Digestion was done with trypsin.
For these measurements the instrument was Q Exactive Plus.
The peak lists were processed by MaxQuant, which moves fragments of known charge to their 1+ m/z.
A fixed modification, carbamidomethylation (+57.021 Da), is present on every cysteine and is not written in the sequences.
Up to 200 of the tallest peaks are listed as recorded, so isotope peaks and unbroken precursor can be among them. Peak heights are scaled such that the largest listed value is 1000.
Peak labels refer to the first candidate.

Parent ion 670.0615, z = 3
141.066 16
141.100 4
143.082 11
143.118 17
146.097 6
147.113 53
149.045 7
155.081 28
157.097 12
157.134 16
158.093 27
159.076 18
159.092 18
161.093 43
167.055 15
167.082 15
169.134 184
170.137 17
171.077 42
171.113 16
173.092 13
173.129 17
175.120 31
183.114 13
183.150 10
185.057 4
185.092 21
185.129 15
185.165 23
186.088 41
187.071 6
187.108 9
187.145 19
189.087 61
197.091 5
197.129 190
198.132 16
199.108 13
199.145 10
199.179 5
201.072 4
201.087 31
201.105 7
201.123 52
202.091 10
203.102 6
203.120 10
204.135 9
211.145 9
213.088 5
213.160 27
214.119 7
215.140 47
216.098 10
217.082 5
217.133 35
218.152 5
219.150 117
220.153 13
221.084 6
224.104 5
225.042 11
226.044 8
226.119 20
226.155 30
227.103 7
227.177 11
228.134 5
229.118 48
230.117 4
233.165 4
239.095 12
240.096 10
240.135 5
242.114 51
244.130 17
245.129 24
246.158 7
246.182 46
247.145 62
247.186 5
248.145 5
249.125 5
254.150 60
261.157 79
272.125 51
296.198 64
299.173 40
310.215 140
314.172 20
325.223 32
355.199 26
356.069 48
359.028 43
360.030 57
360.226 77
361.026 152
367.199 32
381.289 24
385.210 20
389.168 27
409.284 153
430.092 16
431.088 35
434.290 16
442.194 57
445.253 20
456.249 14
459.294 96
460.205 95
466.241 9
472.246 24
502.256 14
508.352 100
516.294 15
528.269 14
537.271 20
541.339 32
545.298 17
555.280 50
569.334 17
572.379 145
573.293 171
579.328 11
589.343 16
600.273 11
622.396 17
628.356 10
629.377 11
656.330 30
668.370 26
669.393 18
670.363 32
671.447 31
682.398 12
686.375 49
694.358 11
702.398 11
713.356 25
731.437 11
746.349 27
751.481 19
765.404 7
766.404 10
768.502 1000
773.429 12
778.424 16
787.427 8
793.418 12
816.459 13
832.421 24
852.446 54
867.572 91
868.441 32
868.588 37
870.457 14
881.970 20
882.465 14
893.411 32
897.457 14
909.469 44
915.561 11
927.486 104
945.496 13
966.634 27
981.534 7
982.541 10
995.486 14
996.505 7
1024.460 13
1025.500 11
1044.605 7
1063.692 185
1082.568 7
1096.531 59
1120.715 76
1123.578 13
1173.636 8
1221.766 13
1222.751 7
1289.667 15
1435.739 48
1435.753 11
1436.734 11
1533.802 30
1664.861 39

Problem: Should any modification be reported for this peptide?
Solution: None.

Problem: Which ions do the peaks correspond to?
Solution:
* 147.113 = y1
* 261.157 = y2
* 360.226 = y3
* 459.294 = y4
* 572.379 = y5
* 768.502 = y7
* 867.572 = y8
* 434.290 = y8++
* 966.634 = y9
* 1063.692 = y10
* 1120.715 = y11
* 1221.766 = y12
* 189.087 = b2
* 389.168 = b4
* 460.205 = b5
* 573.293 = b6
* 686.375 = b7
* 787.427 = b8
* 945.496 = b10
* 244.130 = y2-NH3
* 751.481 = y7-NH3
* 171.077 = b2-H2O
* 242.114 = b3-H2O
* 442.194 = b5-H2O
* 555.280 = b6-H2O
* 668.370 = b7-H2O
* 870.457 = b9-H2O
* 927.486 = b10-H2O
* 161.093 = a2
* 545.298 = a6
* 141.066 = internal-SA-H2O
* 155.081 = internal-GP
* 157.134 = internal-AI-CO
* 159.076 = internal-SA
* 169.134 = internal-PV-CO
* 173.092 = internal-AE-CO
* 185.092 = internal-TT-H2O
* 185.129 = internal-AI
* 185.165 = internal-VI-CO
* 187.145 = internal-LT-CO
* 197.129 = internal-PV
* 199.145 = internal-VV
* 199.179 = internal-IL-CO
* 201.087 = internal-AE
* 203.102 = internal-TT
* 213.160 = internal-VI
* 214.119 = internal-VN
* 215.140 = internal-LT
* 227.177 = internal-IL
* 254.150 = internal-GPV
* 272.125 = internal-AEA
* 296.198 = internal-PVV
* 310.215 = internal-PVI
* 314.172 = internal-EAI
* 355.199 = internal-TGPV
* 385.210 = internal-AEAI
* 409.284 = internal-VPVI
* 508.352 = internal-PVIVV
* 622.396 = internal-PVIVVN
* 170.137 = internal-PV-CO isotope
* 198.132 = internal-PV isotope
* 202.091 = internal-AE isotope

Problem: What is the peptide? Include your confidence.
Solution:
* TSAEAILTTGPVVPVIVVNK 0.99

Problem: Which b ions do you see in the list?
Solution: b2, b4, b5, b6, b7, b8 and b10.

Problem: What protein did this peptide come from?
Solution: KHG/KDPG aldolase (EGK68_02785, A0A427KRD8), residues 6 to 25; it is shared, with other genes numbering 6.